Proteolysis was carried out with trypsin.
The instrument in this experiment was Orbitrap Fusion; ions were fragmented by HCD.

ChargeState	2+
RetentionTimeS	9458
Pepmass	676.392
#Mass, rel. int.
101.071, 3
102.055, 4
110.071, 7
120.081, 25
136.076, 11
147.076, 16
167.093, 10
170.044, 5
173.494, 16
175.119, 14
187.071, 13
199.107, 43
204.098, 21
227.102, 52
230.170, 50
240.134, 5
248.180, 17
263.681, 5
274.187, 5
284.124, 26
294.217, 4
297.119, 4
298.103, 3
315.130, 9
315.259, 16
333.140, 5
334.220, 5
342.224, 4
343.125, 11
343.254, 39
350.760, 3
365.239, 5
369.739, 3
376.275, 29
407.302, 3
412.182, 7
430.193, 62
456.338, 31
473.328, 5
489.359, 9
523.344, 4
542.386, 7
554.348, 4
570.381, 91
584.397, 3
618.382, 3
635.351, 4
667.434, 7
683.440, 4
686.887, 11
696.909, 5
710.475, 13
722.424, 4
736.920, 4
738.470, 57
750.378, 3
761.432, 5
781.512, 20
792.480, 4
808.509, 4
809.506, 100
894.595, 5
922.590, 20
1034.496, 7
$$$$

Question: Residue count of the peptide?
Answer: 11 amino acid residues.

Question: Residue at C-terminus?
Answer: Q, glutamine.

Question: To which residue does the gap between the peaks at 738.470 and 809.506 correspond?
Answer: Gap 71.036: alanine (A), residue mass 71.037.

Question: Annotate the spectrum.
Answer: Q immonium (101.071), E immonium (102.055), y1 (147.076), y2-NH3 (187.071), int PE-CO (199.107), y2 (204.098), int PE (227.102), cleaved tag (230.170), int PAA (240.134), int PEG (284.124), y3-H2O (315.130), a1 (315.259), y3 (333.140), b1 (343.254), y4-H2O (412.182), y4 (430.193), b2 (456.338), a3 (542.386), b3 (570.381), b4 (667.434), a5 (710.475), b5 (738.470), a6 (781.512), b6-NH3 (792.480), b6 (809.506), a7 (894.595), b7 (922.590)

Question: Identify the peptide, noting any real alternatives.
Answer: (+229.16)-ILNPAAIPEGQ, high, 99%

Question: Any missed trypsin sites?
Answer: No.